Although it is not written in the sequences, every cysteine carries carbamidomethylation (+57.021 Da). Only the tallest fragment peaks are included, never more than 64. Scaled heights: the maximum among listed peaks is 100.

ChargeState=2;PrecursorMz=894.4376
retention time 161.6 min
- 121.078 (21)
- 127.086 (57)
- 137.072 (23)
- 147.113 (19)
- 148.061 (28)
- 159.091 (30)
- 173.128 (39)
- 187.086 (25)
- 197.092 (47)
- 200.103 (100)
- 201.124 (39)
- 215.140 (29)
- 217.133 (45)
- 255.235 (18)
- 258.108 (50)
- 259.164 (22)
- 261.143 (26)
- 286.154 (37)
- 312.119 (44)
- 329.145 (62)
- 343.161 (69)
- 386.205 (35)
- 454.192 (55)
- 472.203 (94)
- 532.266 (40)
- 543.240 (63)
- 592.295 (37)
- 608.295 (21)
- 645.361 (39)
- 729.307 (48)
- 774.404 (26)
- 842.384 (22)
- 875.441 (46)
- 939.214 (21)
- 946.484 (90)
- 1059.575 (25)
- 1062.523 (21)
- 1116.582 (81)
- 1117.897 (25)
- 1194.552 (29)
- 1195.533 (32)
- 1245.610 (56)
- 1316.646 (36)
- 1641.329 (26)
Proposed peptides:
- (+42.01)-TAQEAEGLATELEQQK [secure]
Theoretical neutral mass: 1786.8585 Da; Backbone bonds with an ion: 11 of 15; Protein match: NAC-A/B domain-containing protein (LOC112285852, A0A2K1K7Z6); Precursor neutral mass: 1786.861 Da; Residues the ladder does not order: T1-Q3, E13-Q15
Ions assigned: 147.113 y1, 532.266 y4, 645.361 y5, 774.404 y6, 875.441 y7, 946.484 y8, 1059.575 y9, 1116.582 y10, 1245.610 y11, 1316.646 y12, 343.161 b3, 472.203 b4, 543.240 b5, 729.307 b7, 842.384 b8, 386.205 y3-NH3, 197.092 b2-H2O, 454.192 b4-H2O, 200.103 internal AQ, 258.108 internal QE, 329.145 internal AQE

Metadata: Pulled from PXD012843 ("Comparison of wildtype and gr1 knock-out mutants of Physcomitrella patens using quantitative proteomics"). Biological source: Physcomitrium patens. 15N metabolic labelling of protonema, mill homogenisation, SDS extraction, FASP tryptic digestion; nanoLC C18 50 cm gradient on Q Exactive Plus, positive mode, top-12 HCD data-dependent acquisition. Sample details: material: protonema; treatment: low light; mixed genotypes: wild type background (plastid roGFP2 sensor line) and gr1 knockout. Digestion protease: trypsin. Note that fragmentation was by HCD.